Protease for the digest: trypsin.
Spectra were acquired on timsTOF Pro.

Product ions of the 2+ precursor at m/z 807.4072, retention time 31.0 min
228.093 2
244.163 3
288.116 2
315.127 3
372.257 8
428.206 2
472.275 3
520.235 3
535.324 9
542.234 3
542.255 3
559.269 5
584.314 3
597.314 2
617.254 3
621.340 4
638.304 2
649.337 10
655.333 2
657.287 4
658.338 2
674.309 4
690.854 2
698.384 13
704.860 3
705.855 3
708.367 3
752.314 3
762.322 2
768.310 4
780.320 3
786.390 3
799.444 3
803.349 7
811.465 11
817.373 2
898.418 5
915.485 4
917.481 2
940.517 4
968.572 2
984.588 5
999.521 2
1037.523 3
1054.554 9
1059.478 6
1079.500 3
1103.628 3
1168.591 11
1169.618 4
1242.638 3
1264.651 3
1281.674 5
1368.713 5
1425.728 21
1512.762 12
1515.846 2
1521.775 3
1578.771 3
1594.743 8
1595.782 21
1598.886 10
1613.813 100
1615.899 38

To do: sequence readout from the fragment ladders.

The precursor has m/z 807.4072 and charge 2+, which gives a neutral mass of 1612.800 Da.

y series, reading in from the C-terminus, initial value water plus a proton (19.018):
y2 244.163: +225.145 = maybe K + P; order not shown
y3 372.257: +128.094 = K
y4 535.324: +163.067 = Y
y5 698.384: +163.060 = Y
y6 811.465: +113.081 = L/I
y7 940.517: +129.052 = E
y8 1054.554: +114.037 = N
y9 1168.591: +114.037 = N
y10 1281.674: +113.083 = L/I
y11 1368.713: +87.039 = S
y12 1425.728: +57.015 = G
y13 1512.762: +87.034 = S
How far from the last y ion to MH+? 101.05 = T

b series from the N-terminal end, starting value H+ (1.007):
b(n) 674.309: +673.302 = an unresolved gap
b(n) 803.349: +129.040 = E
b(n) 1079.500: +276.151 = maybe L/I + Y; order not shown

The steps fix TSGSLNNELYYK<gap 225.145>, where a mass stands for residues that they leave open. Mass does not tell L from I, so L stands for either.

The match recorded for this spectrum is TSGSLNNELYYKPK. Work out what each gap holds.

225.145: PK, 225.148 by calculation
Calculated mass 1612.810 Da; observed 1612.800 Da.

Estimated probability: 99%
Labelled peaks: 244.16 -> y2, 315.13 -> b4-H2O, 372.26 -> y3, 428.21 -> b5-H2O, 520.24 -> int NELY, 535.32 -> y4, 542.26 -> b6-H2O, 657.29 -> b7-NH3, 674.31 -> b7, 698.38 -> y5, 704.86 -> y12-NH3 2+, 803.35 -> b8, 811.47 -> y6, 898.42 -> b9-H2O, 940.52 -> y7, 1037.52 -> y8-NH3, 1054.55 -> y8, 1079.50 -> b10, 1168.59 -> y9, 1264.65 -> y10-NH3, 1281.67 -> y10, 1368.71 -> y11, 1425.73 -> y12, 1512.76 -> y13, 1613.81 -> prec